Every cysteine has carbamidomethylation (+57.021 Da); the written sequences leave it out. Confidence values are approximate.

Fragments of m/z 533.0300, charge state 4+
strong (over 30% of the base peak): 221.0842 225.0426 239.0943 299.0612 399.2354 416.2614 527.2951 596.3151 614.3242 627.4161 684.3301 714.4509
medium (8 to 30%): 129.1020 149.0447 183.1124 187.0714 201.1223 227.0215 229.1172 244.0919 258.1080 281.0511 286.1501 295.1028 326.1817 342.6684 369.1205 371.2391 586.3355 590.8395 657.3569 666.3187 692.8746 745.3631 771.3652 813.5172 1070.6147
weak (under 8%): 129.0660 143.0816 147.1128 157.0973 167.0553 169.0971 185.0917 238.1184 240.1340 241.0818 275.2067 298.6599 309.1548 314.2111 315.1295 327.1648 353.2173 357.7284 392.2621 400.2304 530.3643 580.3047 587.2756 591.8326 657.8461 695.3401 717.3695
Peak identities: 147.11 = y1 +K; 275.21 = y2 +K; 530.36 = y5 +AAI; 627.42 = y6 +P; 314.21 = y6++; 714.45 = y7 +S; 357.73 = y7++; 813.52 = y8 +V; 1070.61 = y10 +EQ; 400.23 = y11+++ +Q; 657.36 = y12++ +D; 692.87 = y13++ +A; 286.15 = b2 +RE; 399.24 = b3 +L; 527.30 = b4 +Q; 614.32 = b5 +S; 745.36 = b6 +M; 129.10 = y1-H2O; 590.84 = y11-H2O++; 596.32 = b5-H2O; 298.66 = b5-H2O++; 371.24 = a3; 717.37 = a6; 240.13 = internal PAA; 315.13 = internal ADQ; 327.16 = internal SPAA; 353.22 = internal PAAI
Putative IDs:
1) RELQSMADQEQVSPAAIKK (0.99)
Theoretical neutral mass: 2128.0947 Da
Error: -1.8 ppm
Backbone bonds with an ion: 14 of 18
Protein's organism: Homo sapiens
Observed mass: 2128.091 Da
Order taken from the database: R1-E2, E10-Q11, A15-I17

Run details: Species: Homo sapiens. The fragments were produced by HCD.